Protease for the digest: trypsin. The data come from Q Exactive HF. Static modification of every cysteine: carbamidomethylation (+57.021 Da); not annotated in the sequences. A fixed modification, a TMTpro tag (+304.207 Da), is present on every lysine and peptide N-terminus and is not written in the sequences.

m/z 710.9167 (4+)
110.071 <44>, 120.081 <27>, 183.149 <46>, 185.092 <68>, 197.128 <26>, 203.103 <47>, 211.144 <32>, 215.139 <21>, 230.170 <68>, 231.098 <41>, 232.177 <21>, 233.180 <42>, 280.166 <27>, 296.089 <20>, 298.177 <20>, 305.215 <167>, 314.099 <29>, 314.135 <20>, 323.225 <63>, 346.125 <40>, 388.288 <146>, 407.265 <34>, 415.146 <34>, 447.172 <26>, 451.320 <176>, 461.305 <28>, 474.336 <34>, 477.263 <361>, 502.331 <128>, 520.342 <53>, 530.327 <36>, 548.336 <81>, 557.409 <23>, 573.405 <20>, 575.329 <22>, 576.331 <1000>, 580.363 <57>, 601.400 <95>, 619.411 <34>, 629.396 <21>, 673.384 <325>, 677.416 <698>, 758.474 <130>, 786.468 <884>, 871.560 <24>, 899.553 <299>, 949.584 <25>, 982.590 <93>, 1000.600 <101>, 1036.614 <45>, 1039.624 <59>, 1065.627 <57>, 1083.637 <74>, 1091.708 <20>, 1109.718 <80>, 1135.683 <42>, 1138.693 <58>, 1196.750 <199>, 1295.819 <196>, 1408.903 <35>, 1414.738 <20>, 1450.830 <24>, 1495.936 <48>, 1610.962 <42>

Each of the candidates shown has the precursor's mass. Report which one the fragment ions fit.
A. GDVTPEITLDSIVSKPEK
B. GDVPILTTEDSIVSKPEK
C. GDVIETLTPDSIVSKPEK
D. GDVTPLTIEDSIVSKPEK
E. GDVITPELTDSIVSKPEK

B, peptide GDVPILTTEDSIVSKPEK. The number of matched b and y ions is 11 for A, 15 for B, 11 for C, 11 for D and 11 for E.

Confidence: 0.99
Assigned peaks: 183.15: int PI-28 | 185.09: int TT-18 | 197.13: int VP | 203.10: int TT | 211.14: int PI | 215.14: int LT | 231.10: int TE | 305.22: tag ion | 346.13: int TED | 447.17: int TTED | 451.32: y1 | 477.26: b2 | 502.33: int SK-18 | 520.34: int SK | 548.34: a3 | 576.33: b3 | 580.36: y2 | 601.40: int VSK-18 | 619.41: int VSK | 673.38: b4 | 677.42: y3 | 758.47: a5 | 786.47: b5 | 871.56: a6 | 899.55: b6 | 982.59: b7-18 | 1000.60: b7 | 1083.64: b8-18 | 1091.71: y4-18 | 1109.72: y4 | 1196.75: y5 | 1295.82: y6 | 1408.90: y7 | 1414.74: b11-18 | 1495.94: y8 | 1610.96: y9